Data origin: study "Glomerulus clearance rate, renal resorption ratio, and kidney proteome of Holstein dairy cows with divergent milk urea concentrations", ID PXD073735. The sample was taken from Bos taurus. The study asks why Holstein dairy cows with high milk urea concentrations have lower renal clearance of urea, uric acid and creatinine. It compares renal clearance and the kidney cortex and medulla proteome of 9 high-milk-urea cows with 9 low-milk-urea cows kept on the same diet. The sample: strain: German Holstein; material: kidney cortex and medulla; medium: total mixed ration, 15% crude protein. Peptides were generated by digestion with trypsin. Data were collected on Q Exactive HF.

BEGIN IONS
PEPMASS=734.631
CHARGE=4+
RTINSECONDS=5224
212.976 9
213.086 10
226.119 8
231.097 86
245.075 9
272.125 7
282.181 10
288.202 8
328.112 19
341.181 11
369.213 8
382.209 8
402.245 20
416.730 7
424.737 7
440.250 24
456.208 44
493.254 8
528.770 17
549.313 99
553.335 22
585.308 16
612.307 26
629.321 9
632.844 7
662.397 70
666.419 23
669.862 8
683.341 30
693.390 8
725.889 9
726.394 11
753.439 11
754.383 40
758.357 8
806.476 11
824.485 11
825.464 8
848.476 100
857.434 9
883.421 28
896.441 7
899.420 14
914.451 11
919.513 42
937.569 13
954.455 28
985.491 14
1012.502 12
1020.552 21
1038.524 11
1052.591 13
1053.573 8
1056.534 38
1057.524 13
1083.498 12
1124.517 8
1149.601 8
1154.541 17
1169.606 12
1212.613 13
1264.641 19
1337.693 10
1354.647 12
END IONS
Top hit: AGSLTAQEVGAALVSLLAEAEAEAARPGAPD
Match confidence: secure, 99%
Other candidates: none in contention
Mods: none; Elemental formula: C125H207N35O46; Calculated monoisotopic mass: 2934.4934 Da; Bonds covered: 16 of 30; Species: Bos taurus; Precursor neutral mass: 2934.495 Da
Fragment ions: 213.086 = y2-H2O | 226.119 = PGA internal | 231.097 = y2 | 272.125 = AEA internal | 456.208 = y5 | 612.307 = y6 | 629.321 = b7 | 683.341 = y7 | 754.383 = y8 | 758.357 = b8 | 857.434 = b9 | 883.421 = y9 | 896.441 = b10-H2O | 914.451 = b10 | 954.455 = y10 | 985.491 = b11 | 1038.524 = b12-H2O | 1056.534 = b12 | 1083.498 = y11 | 1154.541 = y12 | 1169.606 = b13 | 1337.693 = b15-H2O